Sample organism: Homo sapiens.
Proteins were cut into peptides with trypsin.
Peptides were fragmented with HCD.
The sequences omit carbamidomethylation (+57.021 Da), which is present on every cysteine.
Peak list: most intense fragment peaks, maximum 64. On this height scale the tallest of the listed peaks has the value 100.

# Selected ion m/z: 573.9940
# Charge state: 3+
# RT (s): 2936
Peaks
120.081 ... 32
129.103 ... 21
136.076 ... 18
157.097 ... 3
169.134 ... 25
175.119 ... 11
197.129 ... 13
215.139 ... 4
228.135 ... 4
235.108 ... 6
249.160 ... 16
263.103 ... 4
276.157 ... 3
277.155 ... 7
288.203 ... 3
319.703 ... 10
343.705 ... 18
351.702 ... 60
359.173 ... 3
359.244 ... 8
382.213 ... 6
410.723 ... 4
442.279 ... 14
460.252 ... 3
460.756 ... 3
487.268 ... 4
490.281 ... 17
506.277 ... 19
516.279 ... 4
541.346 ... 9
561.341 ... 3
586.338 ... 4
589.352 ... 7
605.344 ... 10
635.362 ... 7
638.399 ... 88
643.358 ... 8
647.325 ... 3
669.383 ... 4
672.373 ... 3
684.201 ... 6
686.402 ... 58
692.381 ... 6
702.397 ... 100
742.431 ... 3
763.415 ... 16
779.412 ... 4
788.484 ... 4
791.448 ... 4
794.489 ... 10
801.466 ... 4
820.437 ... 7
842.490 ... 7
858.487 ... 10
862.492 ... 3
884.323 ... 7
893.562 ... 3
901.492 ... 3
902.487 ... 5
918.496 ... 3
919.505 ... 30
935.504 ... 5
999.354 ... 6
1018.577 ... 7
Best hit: YLKMVQVGVPVM[Oxidation]AIR (very high)
Monoisotopic mass: 1718.9576 Da
Bond coverage: 11 of 14
Taxon: Homo sapiens
Order taken from the database: Y1-L2, K3-V5
What each peak is: y1 (175.119); y2 (288.203); y3 (359.244); y4 (506.277); y5 (605.344); y6 (702.397); y6++ (351.702); y7 (801.466); y8 (858.487); b2 (277.155); b5 (635.362); b6 (763.415); b6++ (382.213); b7 (862.492); b8 (919.505); b9 (1018.577); y4-CH4SO (442.279); y5-CH4SO (541.346); y6-CH4SO (638.399); y6-CH4SO++ (319.703); y8-CH4SO (794.489); y9-CH4SO (893.562); b8-H2O (901.492); b8-NH3 (902.487); a2 (249.160); int. VG-CO (129.103); int. VG (157.097); int. VP-CO (169.134); int. VP (197.129); int. VQ (228.135); int. MVQ (359.173); int. KMVQ (487.268); Imm-Y (136.076)